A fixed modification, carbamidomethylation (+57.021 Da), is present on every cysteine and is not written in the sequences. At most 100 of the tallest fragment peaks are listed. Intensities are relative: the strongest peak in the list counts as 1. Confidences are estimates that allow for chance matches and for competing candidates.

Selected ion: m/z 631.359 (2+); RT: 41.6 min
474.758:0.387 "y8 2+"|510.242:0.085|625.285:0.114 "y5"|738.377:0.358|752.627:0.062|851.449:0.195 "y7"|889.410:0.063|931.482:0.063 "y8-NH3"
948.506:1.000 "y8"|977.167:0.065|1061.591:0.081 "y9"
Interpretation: SLLPIIDSFEK - 99%
Chemical formula: C59H96N12O18 | Monoisotopic mass: 1260.6966 Da | Explained intensity: 74% | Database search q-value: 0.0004 | Neutral mass: 1260.703 Da | Order not shown by the fragments: S1-L2, D7-K11

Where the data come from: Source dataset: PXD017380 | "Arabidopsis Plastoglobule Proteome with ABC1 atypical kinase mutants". The sample under study is from Arabidopsis thaliana. The sample: strain: Col-0; time: 2.5 weeks growth; medium: soil, 16 hour photoperiod. Digest: trypsin. Instrument for these spectra: Q Exactive.